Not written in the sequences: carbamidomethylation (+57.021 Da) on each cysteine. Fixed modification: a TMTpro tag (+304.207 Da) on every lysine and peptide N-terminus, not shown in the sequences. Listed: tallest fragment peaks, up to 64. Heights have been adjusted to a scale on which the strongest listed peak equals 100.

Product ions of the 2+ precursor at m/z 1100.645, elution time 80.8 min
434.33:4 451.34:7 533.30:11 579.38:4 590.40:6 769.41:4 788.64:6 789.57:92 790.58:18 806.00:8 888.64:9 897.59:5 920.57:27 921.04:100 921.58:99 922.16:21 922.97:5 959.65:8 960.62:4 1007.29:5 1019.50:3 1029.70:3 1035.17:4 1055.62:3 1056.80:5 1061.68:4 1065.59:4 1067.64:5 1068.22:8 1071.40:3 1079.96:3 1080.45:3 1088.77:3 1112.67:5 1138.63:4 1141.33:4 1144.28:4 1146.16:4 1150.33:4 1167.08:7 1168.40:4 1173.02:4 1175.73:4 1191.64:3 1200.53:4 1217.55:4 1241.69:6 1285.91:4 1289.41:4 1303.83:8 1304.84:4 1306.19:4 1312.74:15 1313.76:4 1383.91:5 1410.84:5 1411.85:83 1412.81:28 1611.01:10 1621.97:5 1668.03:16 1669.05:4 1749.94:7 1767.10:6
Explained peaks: y1 +K (451.34); y2 +Q (579.38); y4 +PL (789.57); y5 +V (888.64); y6 +A (959.65); y7 +E (1088.77); y9 +SQ (1303.83); y12 +PPL (1611.01); y12++ (806.00); y13 +G (1668.03); y14 +V (1767.10); b2 +EV (533.30); b3 +G (590.40); b6 +PPL (897.59); b8 +SQ (1112.67); b9 +E (1241.69); b10 +A (1312.74); b11 +V (1411.85); b13 +PL (1621.97); b14 +Q (1749.94); y9-H2O (1285.91); a11 (1383.91); y4 13C (790.58); y6 13C (960.62); y9 13C (1304.84); b10 13C (1313.76); b11 13C (1412.81); y13 13C (1669.05)
Ranking:
  EVGPPLSQEAVPLQK - almost certain, 99%
PTMs: only the fixed ones
Molecular formula: C87[13C]14H168N20[15N]4O29
Bond coverage: 10 of 14
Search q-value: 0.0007
Protein match: Extracellular matrix protein 1 (ECM1, A0A5K1UPK1)
Location: 128-142

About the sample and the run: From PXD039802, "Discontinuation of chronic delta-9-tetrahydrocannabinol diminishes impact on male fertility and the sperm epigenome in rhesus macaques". Sample source (organism): Macaca mulatta. Sample conditions: run type: fraction series; material: seminal fluid; mixed conditions: pre-THC, moderate THC, heavy THC and post-discontinuation samples plus pooled reference. enzyme=trypsin. What were the spectra measured on? Orbitrap Fusion. Low-resolution MS/MS; allow 0.5 m/z on fragment masses.